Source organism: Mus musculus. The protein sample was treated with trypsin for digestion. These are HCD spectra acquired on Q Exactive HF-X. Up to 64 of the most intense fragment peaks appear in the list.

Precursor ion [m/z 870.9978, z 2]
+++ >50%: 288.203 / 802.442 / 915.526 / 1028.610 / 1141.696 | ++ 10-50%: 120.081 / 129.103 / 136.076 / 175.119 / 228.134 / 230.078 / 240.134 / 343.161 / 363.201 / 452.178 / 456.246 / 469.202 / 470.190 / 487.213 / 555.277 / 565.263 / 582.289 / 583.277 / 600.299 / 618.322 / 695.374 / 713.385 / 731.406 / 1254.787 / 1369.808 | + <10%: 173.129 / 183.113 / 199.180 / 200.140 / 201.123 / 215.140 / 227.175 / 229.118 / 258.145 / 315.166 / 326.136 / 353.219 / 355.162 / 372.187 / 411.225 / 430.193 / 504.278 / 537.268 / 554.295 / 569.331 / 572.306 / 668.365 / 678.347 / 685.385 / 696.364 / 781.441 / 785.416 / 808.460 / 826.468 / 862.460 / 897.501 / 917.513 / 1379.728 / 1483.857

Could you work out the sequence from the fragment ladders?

For precursor m/z 870.9978 and charge 2+: neutral mass 1739.981 Da.

y-ion ladder, read starting at the C-terminus, from H2O plus a proton (19.018):
y1 175.119: +156.101 = R
y2 288.203: +113.084 = L/I
y4 504.278: +216.075 = a gap (could be C + L/I, or D + T, or E + S, in either order)
y5 618.322: +114.044 = N
y6 731.406: +113.084 = L/I
y7 802.442: +71.036 = A
y8 915.526: +113.084 = L/I
y9 1028.610: +113.084 = L/I
y10 1141.696: +113.086 = L/I
y11 1254.787: +113.091 = L/I
y12 1369.808: +115.021 = D
y13 1483.857: +114.049 = N
MH+ minus the last y ion: 257.13 = a gap (could be A + W, or E + K, or R + T, in either order)

With a proton (1.007) as the starting point, the b ladder from the N-terminus reads:
b ion 258.145: +257.138 = a gap (could be E + K, or R + T, in either order)
b ion 372.187: +114.042 = N
b ion 487.213: +115.026 = D
b ion 600.299: +113.086 = L/I
b ion 713.385: +113.086 = L/I
b ion 826.468: +113.083 = L/I

That gives [gap 257.138]NDLLLLALN[gap 216.075]LR; these steps do not settle the rest. Any L could be I.

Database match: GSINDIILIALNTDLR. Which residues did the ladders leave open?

Gap 257.138 -> GSI (257.138)
Gap 216.075 -> TD (216.075)
Peptide mass: 1739.978 Da (calculated).

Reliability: 99%
Fragment matches: y1 = 175.119 | y2 = 288.203 | y4 = 504.278 | y5 = 618.322 | y6 = 731.406 | y7 = 802.442 | y8 = 915.526 | y9 = 1028.610 | y10 = 1141.696 | y11 = 1254.787 | y12 = 1369.808 | y13 = 1483.857 | b3 = 258.145 | b4 = 372.187 | b5 = 487.213 | b6 = 600.299 | b7 = 713.385 | b8 = 826.468 | y7-NH3 = 785.416 | b3-H2O = 240.134 | b4-NH3 = 355.162 | b5-H2O = 469.202 | b5-NH3 = 470.190 | b6-H2O = 582.289 | b6-NH3 = 583.277 | b7-H2O = 695.374 | b8-H2O = 808.460 | a6 = 572.306 | a7 = 685.385 | int SI-CO = 173.129 | int SI-H2O = 183.113 | int II-CO = 199.180 | int IN-CO = 200.140 | int SI = 201.123 | int II = 227.175 | int IN = 228.134 | int DI = 229.118 | int ND = 230.078 | int SIN = 315.166 | int IND = 343.161 | int SIND = 430.193 | int INDI = 456.246